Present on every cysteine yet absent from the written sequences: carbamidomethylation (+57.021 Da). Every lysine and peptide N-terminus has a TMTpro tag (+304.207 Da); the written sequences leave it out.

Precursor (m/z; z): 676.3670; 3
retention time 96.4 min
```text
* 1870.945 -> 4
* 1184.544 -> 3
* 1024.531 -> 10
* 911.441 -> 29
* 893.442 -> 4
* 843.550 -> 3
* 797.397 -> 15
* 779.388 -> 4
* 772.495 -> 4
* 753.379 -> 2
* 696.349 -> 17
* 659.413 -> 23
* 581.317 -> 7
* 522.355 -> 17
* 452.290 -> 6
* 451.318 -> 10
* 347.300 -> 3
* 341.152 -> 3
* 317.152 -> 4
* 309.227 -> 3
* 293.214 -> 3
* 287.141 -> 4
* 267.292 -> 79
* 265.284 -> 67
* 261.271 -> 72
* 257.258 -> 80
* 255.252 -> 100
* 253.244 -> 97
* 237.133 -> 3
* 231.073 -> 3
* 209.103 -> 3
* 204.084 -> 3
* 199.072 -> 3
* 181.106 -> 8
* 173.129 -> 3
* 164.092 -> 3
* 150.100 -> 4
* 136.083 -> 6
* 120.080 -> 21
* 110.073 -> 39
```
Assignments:
451.318: y(1) +K
522.355: y(2) +A
659.413: y(3) +H
772.495: y(4) +I
581.317: b(2) +FE
696.349: b(3) +D
797.397: b(4) +T
911.441: b(5) +N
1024.531: b(6) +L
1184.544: b(7) +C
753.379: b(10)++ +AIH
779.388: b(4)-H2O
893.442: b(5)-H2O
110.073: imm. H
120.080: imm. F
Candidate sequences:
* FEDTNLCAIHAK [70%]
* FEDTNLCALHAK [25%]
The I/L forms fit the peaks equally well.

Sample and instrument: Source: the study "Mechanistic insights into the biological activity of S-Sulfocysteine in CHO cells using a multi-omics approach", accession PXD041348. Source organism: Cricetulus griseus. The digesting enzyme was trypsin. Instrument of acquisition: timsTOF Pro.